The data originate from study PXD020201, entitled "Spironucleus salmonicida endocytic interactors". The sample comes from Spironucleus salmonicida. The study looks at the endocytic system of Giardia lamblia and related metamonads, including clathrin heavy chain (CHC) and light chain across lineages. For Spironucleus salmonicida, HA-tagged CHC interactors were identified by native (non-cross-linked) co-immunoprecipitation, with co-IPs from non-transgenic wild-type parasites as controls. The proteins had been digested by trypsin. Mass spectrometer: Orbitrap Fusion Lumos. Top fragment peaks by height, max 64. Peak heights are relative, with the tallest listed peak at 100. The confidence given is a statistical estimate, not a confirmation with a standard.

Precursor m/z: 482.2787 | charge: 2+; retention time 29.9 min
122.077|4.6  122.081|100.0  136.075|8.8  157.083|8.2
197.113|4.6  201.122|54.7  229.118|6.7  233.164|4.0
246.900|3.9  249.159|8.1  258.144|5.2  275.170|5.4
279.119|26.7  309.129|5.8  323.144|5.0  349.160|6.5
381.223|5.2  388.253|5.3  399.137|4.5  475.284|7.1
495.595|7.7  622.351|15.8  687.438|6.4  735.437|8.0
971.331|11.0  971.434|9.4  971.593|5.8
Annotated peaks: 275.170 [y2]; 388.253 [y3]; 475.284 [y4]; 622.351 [y5]; 735.437 [y6]; 229.118 [b2]; 258.144 [y2-NH3]; 201.122 [a2]
Top hit: DLLFSIQK
Probability: 99%
Calculated monoisotopic mass: 962.5437 Da | Precursor mass error: -0.9 ppm | Precursor neutral mass: 962.543 Da